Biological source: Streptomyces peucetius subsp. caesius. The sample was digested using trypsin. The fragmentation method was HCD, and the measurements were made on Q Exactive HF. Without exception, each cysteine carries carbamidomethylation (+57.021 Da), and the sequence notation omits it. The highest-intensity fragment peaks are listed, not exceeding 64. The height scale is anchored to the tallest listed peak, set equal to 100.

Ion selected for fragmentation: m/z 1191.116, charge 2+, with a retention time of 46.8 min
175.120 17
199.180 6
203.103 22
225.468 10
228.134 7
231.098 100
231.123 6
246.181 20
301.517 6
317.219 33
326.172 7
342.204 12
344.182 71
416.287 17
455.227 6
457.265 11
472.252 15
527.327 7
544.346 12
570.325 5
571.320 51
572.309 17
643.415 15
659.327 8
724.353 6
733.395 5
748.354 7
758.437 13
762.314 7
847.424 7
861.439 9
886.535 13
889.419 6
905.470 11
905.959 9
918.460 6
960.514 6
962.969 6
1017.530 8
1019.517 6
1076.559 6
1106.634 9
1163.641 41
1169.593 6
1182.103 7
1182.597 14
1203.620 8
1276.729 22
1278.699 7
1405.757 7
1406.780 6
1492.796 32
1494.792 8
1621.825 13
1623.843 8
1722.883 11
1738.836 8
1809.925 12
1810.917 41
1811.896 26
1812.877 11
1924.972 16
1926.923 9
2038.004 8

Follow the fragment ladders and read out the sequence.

The precursor has m/z 1191.116 and charge 2+, which gives a neutral mass of 2380.217 Da.

In the y series, reading runs from the C-terminus and begins at water plus a proton (19.018):
y2 246.181: +227.163 = a gap consistent with K + V
y3 317.219: +71.038 = A
y4 416.287: +99.068 = V
y5 544.346: +128.059 = Q
y6 643.415: +99.069 = V
y7 758.437: +115.022 = D
y8 886.535: +128.098 = K
y10 1106.634: +220.099 = a gap consistent with G + Y
y11 1163.641: +57.007 = G
y12 1276.729: +113.088 = L/I
y13 1405.757: +129.028 = E
y14 1492.796: +87.039 = S
y15 1621.825: +129.029 = E
y16 1722.883: +101.058 = T
y17 1809.925: +87.042 = S
The whole peptide (MH+) lies 571.30 above the last y ion, matching an open gap

Here is the b series, read from the N-terminus and starting from a proton (1.007):
b2 231.098: +230.091 = a gap consistent with E + T, or M + V
b3 344.182: +113.084 = L/I
b4 457.265: +113.083 = L/I
b6 659.327: +202.062 = a gap consistent with A + M, or D + S
b8 889.419: +230.092 = a gap consistent with E + T, or M + V

b 457.265 plus y 1809.925 differs from the neutral mass plus two protons by 115.04 = D

Together the steps give <gap 230.091>LLDSTESELG<gap 220.099>KDVQVA<gap 227.163>, with each open stretch written as its mass. Mass does not tell L from I, so L stands for either.

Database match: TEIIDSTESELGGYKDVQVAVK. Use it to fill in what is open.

230.091 = TE (calculated 230.090)
220.099 = GY (calculated 220.085)
227.163 = VK (calculated 227.163)
The peptide's calculated mass is 2380.201 Da.

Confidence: firm, 99%
Fragment assignments:
231.098 b2
344.182 b3
1163.641 y11
317.219 y3
1492.796 y14
203.103 a2
1276.729 y12
246.181 y2
416.287 y4
1924.972 y18
643.415 y6
1182.597 precursor-NH3++
758.437 y7
886.535 y8
1621.825 y15
544.346 y5
342.204 int. IID
1809.925 y17
457.265 b4
905.470 y17++
1722.883 y16
1106.634 y10
1738.836 b16
659.327 b6
2038.004 y19
326.172 b3-H2O
1405.757 y13
527.327 y5-NH3
1182.103 precursor-H2O++
228.134 int. VQ
889.419 b8
1019.517 y19++
962.969 y18++